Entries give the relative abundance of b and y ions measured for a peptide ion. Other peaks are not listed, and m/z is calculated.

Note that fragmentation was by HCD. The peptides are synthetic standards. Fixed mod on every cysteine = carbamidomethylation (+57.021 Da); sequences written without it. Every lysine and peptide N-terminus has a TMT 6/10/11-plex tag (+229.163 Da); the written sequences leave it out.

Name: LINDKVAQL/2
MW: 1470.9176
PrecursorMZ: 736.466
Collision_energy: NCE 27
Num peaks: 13
260.1605 12 y2
343.2543 94 b1
456.3383 47 b2
521.8367 16 b5^2+
570.3813 12 b3
571.3709 53 b6^2+
606.8895 34 b7^2+
670.9188 44 b8^2+
685.4082 100 b4
787.5239 84 y5
902.5508 9 y6
1016.5938 16 y7
1129.6779 12 y8

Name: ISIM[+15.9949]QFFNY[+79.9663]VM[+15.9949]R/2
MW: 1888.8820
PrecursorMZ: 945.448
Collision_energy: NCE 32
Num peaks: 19
175.1190 41 y1
322.1544 6 y2
343.2543 100 b1
421.2228 2 y3
430.2863 51 b2
543.3704 45 b3
664.2524 4 y4
690.4058 13 b4
778.2953 4 y5
818.4644 14 b5
925.3638 10 y6
965.5328 13 b6
1072.4321 7 y7
1112.6012 9 b7
1226.6440 5 b8
1347.5261 3 y9
1469.6737 3 b9
1547.6422 6 y11
1568.7422 3 b10

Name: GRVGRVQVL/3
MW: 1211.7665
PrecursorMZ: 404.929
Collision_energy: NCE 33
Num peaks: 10
132.1019 45 y1
222.1500 35 b2^2+
231.1703 15 y2
378.2455 12 b5^2+
427.7797 100 b6^2+
463.7983 2 y8^2+
491.8090 15 b7^2+
541.3432 5 b8^2+
671.4199 8 y6
770.4883 10 y7

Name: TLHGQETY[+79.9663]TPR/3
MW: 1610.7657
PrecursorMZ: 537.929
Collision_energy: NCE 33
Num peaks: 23
175.1190 20 y1
272.1717 20 y2
291.1841 68 b3^2+
319.6948 38 b4^2+
331.2179 16 b1
359.1520 9 y5^2+
373.2194 14 y3
383.7241 74 b5^2+
444.3019 100 b2
448.2454 41 b6^2+
487.7026 3 y7^2+
498.7692 7 b7^2+
516.2133 4 y8^2+
581.3608 55 b3
584.7428 9 y9^2+
616.2491 27 y4
620.2841 6 b8^2+
638.3823 24 b4
670.8079 6 b9^2+
717.2968 67 y5
766.4409 4 b5
846.3394 35 y6
1031.4193 30 y8

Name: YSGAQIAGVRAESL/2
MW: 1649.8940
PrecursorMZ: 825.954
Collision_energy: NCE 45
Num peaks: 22
132.1019 11 y1
219.1339 16 y2
393.2336 52 b1
419.2137 2 y4
480.2656 26 b2
537.2870 41 b3
575.3148 8 y5
608.3242 58 b4
616.8511 3 b10^2+
674.3832 2 y6
731.4046 6 y7
736.3827 100 b5
802.4418 11 y8
849.4668 20 b6
915.5258 5 y9
920.5039 11 b7
977.5254 14 b8
1043.5844 2 y10
1076.5938 3 b9
1114.6215 2 y11
1171.6429 4 y12
1258.6750 7 y13

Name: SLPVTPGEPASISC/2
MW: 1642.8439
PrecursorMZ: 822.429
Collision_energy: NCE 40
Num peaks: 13
179.0485 57 y1
266.0805 65 y2
317.2022 46 b1
379.1646 3 y3
430.2863 100 b2
466.1966 1 y4
527.3391 15 b3
626.4075 58 b4
634.2865 7 y6
727.4551 73 b5
881.5294 6 b7
1010.5720 26 b8
1178.6619 1 b10

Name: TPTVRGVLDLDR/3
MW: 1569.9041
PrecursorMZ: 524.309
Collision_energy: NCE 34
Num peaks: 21
175.1190 100 y1
290.1459 3 y2
316.1741 1 y5^2+
331.2179 32 b1
392.7476 12 b5^2+
403.2299 66 y3
421.2583 3 b6^2+
470.7925 6 b7^2+
472.2696 1 y8^2+
521.8038 2 y9^2+
527.3345 8 b8^2+
529.3184 28 b3
584.8480 93 b9^2+
620.8541 16 y11^2+
628.3867 12 b4
631.3409 20 y5
641.3900 8 b10^2+
698.9035 50 b11^2+
730.4094 6 y6
787.4308 29 y7
1240.7008 5 y11